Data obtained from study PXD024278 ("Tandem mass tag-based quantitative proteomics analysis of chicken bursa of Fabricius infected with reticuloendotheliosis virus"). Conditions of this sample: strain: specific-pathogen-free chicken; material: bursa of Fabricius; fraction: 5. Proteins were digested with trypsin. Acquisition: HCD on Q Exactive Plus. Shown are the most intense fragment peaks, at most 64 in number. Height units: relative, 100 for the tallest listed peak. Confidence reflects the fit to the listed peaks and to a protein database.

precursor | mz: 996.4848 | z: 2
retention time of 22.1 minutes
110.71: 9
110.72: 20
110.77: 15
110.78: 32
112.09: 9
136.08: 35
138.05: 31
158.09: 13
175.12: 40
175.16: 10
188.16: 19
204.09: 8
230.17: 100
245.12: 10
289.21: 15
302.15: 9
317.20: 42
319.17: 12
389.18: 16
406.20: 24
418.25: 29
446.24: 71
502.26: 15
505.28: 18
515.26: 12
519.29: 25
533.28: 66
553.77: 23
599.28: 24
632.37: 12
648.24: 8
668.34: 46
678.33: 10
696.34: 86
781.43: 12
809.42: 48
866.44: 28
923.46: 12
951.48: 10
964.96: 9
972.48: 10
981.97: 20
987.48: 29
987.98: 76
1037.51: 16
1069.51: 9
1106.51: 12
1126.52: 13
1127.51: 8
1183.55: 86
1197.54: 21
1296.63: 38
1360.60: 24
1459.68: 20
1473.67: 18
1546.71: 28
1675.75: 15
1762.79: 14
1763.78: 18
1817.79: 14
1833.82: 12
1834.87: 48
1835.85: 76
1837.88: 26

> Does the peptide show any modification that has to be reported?
Yes; a TMT 6/10/11-plex tag on the N-terminus and carbamidomethylation on C9.

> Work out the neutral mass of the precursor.
Multiplying (m/z − 1.00728) by 2 gives a neutral mass of 1990.955 Da.

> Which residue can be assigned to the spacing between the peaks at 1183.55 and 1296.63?
The gap comes to 113.08. The residue that fits is leucine or isoleucine (L/I), residue mass 113.08.

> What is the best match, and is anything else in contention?
(tmt)-SESYIGGNC(cam)YILSGSR, probability 0.99

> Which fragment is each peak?
112.09 Imm-R-NH3 | 136.08 Imm-Y | 158.09 y1-NH3 | 175.12 y1 | 230.17 whole tag | 245.12 y2-NH3 | 289.21 a1 | 302.15 y3-NH3 | 317.20 b1 | 319.17 y3 | 389.18 y4-NH3 | 406.20 y4 | 418.25 a2 | 446.24 b2 | 502.26 y5-NH3 | 505.28 a3 | 515.26 b3-H2O | 519.29 y5 | 533.28 b3 | 632.37 y6 | 668.34 a4 | 678.33 b4-H2O | 696.34 b4 | 781.43 a5 | 809.42 b5 | 866.44 b6 | 923.46 b7 | 987.48 precursor-H2O^2 | 987.98 precursor-NH3^2 | 1037.51 b8 | 1069.51 y9 | 1126.52 y10 | 1183.55 y11 | 1197.54 b9 | 1296.63 y12 | 1360.60 b10 | 1459.68 y13 | 1473.67 b11 | 1546.71 y14 | 1675.75 y15

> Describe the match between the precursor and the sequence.
The m/z should be 996.4883 in theory, so the error is -3.6 ppm.

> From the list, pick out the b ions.
b1, b2, b3, b4, b5, b6, b7, b8, b9, b10 and b11.

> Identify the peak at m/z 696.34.
m/z 696.34 is b4: the first 4 residues (SESY), charge 1+.

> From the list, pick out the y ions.
y1, y3, y4, y5, y6, y9, y10, y11, y12, y13, y14 and y15.